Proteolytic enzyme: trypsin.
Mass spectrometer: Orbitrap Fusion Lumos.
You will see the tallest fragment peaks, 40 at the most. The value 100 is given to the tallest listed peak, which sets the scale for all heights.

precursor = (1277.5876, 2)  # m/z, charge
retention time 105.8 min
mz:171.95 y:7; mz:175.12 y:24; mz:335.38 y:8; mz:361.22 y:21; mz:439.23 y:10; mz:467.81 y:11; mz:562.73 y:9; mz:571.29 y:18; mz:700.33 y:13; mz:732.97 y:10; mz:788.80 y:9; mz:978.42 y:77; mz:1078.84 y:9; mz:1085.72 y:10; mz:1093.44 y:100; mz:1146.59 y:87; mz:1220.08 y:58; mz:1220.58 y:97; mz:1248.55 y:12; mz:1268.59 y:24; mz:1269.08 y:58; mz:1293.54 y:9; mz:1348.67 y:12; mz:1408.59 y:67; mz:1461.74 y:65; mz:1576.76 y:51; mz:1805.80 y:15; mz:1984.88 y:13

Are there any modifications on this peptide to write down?
None.

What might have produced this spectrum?
DALRDEYDDLSDLNAVQMESVR
Match probability: 0.99

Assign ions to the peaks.
1093.44 (b9), 1220.58 (y21++ 13C), 1146.59 (y10), 978.42 (b8), 1408.59 (b12), 1461.74 (y13), 1269.08 (parent-NH3++), 1220.08 (y21++), 1576.76 (y14), 175.12 (y1), 1268.59 (parent-H2O++), 361.22 (y3), 571.29 (b5), 700.33 (b6), 439.23 (b4-NH3)